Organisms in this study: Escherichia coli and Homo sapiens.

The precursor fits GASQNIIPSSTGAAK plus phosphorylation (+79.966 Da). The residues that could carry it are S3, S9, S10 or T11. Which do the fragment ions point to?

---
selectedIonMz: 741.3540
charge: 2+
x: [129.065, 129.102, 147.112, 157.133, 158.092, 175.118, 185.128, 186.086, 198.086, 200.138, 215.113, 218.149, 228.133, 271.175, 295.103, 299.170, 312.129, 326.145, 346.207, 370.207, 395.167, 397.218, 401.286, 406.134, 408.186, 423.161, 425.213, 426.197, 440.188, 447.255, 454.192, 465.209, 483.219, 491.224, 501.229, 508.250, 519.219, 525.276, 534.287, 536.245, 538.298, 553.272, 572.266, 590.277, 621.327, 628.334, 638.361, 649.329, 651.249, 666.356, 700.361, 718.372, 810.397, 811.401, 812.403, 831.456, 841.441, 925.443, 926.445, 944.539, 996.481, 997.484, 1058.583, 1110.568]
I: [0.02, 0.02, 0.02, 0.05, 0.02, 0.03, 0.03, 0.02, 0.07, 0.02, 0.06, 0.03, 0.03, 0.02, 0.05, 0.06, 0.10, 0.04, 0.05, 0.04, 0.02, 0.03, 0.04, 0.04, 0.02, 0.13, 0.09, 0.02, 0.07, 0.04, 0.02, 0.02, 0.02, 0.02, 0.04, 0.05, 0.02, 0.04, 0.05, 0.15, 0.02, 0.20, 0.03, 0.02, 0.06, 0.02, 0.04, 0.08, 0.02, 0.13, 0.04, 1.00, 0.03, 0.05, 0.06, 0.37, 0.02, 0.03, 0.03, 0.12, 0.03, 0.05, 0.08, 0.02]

Ion(s) y8 at 718.372, y9 at 831.456 and y10 at 944.539: match for S3, no match for S9. S3 accounts for y8 at 718.372, y9 at 831.456 and y10 at 944.539, which S10 cannot do. y8 at 718.372, y9 at 831.456 and y10 at 944.539 can be matched with the modification on S3, but not with it on T11. The modification is located at S3, i.e. GAS[Phospho]QNIIPSSTGAAK.

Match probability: 0.99
Fragment assignments: y1 = 147.112, y2 = 218.149, y4 = 346.207, y5 = 447.255, y6 = 534.287, y8 = 718.372, y9 = 831.456, y10 = 944.539, y11 = 1058.583, b2 = 129.065, b6 = 651.249, y1-H2O = 129.102, y2-H2O = 200.138, y3-H2O = 271.175, y8-H2O = 700.361, y13-H3PO4^2 = 628.334, b3-H3PO4 = 198.086, b4-H3PO4 = 326.145, b5-H3PO4 = 440.188, b6-H3PO4 = 553.272, b7-H3PO4 = 666.356, internal NI = 228.133, internal PSSTGA = 501.229